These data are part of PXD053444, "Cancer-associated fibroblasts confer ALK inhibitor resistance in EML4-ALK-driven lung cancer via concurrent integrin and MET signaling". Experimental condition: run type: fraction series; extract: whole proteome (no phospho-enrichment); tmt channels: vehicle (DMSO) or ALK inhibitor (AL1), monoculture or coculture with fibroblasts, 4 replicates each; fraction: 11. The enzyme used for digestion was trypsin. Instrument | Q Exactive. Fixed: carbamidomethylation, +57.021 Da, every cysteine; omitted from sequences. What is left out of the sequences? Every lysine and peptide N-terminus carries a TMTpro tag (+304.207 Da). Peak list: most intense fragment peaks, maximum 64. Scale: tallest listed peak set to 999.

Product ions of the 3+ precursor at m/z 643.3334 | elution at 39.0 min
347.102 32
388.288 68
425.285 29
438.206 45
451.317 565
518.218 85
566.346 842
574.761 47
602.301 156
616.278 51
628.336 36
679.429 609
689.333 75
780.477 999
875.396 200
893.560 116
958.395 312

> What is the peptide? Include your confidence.
CHSGECITLDK, 99%

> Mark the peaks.
451.317 → y(1)
566.346 → y(2)
679.429 → y(3)
780.477 → y(4)
893.560 → y(5)
602.301 → b(2)
689.333 → b(3)
875.396 → b(5)
438.206 → b(5)(2+)
518.218 → b(6)(2+)
574.761 → b(7)(2+)
616.278 → b(8)-H2O(2+)
347.102 → int GEC

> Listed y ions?
y1, y2, y3, y4 and y5.

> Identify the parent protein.
Low-density lipoprotein receptor (LDLR, P01130), residues 284 to 294.

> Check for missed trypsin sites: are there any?
None were missed.